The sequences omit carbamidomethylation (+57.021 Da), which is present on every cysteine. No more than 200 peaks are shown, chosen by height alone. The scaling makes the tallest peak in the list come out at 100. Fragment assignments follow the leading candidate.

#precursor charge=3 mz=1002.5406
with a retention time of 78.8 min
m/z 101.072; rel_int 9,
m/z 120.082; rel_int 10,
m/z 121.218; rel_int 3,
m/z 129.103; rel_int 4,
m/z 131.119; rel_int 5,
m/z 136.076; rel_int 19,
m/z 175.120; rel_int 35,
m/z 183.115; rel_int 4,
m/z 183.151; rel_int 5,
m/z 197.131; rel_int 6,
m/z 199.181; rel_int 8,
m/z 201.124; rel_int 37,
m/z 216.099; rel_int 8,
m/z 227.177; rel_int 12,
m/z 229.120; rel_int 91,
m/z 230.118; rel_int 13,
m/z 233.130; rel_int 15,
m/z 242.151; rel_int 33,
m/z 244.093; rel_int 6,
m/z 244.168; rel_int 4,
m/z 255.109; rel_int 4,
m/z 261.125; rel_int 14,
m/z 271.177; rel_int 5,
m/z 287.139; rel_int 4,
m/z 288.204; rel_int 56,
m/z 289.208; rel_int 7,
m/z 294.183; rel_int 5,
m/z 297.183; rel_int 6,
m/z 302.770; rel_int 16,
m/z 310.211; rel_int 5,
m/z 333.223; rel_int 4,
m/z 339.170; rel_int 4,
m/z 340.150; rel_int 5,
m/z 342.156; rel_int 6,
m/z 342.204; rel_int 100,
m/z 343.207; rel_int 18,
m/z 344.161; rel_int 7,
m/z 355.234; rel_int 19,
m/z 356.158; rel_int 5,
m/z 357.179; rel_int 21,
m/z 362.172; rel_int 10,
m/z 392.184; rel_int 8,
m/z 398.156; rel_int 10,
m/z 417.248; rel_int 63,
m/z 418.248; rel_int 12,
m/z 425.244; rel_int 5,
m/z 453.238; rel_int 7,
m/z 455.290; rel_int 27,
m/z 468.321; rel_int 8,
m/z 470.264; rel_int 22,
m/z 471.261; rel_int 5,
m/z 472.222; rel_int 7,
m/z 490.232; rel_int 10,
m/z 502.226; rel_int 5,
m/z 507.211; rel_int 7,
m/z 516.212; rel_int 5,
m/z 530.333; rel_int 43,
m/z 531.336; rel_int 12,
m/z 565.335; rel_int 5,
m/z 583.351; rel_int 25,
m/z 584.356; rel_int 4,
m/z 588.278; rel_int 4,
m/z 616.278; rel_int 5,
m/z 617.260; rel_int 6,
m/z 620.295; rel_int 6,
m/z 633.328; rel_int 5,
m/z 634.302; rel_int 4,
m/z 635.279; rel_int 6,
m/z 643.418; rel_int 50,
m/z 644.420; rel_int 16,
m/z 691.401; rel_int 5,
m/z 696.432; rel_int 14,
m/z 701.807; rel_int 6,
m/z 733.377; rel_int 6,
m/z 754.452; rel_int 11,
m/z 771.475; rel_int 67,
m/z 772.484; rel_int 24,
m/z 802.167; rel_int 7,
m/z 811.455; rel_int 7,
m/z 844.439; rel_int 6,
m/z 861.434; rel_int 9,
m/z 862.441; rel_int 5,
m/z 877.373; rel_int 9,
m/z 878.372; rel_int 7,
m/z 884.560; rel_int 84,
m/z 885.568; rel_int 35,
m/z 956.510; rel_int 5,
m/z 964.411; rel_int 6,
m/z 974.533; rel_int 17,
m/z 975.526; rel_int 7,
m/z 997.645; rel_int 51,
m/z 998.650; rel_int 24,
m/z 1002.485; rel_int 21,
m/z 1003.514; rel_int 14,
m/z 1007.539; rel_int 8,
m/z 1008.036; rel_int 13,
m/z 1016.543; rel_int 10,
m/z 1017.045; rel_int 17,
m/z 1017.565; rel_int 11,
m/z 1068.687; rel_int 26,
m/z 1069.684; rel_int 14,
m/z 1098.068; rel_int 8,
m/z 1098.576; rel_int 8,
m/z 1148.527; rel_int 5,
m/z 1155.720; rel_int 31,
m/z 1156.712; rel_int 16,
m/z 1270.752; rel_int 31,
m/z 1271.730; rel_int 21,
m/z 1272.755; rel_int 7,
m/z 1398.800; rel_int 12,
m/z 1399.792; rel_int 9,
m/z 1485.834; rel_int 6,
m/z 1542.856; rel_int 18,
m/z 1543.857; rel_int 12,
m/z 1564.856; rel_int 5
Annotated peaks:
- 175.120: y1+
- 288.204: y2+
- 417.248: y3+
- 530.333: y4+
- 643.418: y5+
- 771.475: y6+
- 884.560: y7+
- 997.645: y8+
- 1068.687: y9+
- 1155.720: y10+
- 1270.752: y11+
- 1398.800: y12+
- 1485.834: y13+
- 1542.856: y14+
- 1016.543: y18++
- 1098.068: y19++
- 229.120: b2+
- 342.204: b3+
- 455.290: b4+
- 583.351: b5+
- 696.432: b6+
- 811.455: b7+
- 974.533: b8+
- 271.177: y2-NH3+
- 754.452: y6-NH3+
- 1007.539: y18-H2O++
- 1008.036: y18-NH3++
- 565.335: b5-H2O+
- 956.510: b8-H2O+
- 201.124: a2+
- 199.181: internal LI-CO
- 216.099: internal SQ
- 227.177: internal LI
- 233.130: internal YP-CO
- 242.151: internal LQ
- 244.093: internal QD
- 261.125: internal YP
- 287.139: internal TQG
- 344.161: internal PYT-H2O
- 355.234: internal ILQ
- 357.179: internal QLD
- 362.172: internal PYT
- 392.184: internal LDY
- 468.321: internal LILQ
- 470.264: internal LQLD
- 490.232: internal PYTQ
- 101.072: immonium Q
- 136.076: immonium Y
- 289.208: y2+ isotope
- 343.207: b3+ isotope
- 418.248: y3+ isotope
- 531.336: y4+ isotope
- 584.356: b5+ isotope
- 644.420: y5+ isotope
- 772.484: y6+ isotope
- 885.568: y7+ isotope
- 998.650: y8+ isotope
- 1017.045: y18++ isotope
- 1069.684: y9+ isotope
- 1098.576: y19++ isotope
- 1399.792: y12+ isotope
- 1543.857: y14+ isotope
Sequence: DLILQLDYPYTQGSQDSALLQLIELR (confidence 70%); DLILQLDYPYTQGSQDSALLQLLEIR (confidence 25%)
These differ only by I and L, which have the same mass.

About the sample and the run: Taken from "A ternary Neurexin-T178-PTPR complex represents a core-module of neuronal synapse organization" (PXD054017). The study covers Mus musculus and Rattus norvegicus. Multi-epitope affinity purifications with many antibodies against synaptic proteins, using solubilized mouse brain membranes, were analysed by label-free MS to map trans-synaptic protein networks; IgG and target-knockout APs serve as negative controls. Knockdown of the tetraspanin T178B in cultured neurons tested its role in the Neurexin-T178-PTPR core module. The proteins had been digested by trypsin. Fragmentation method: HCD.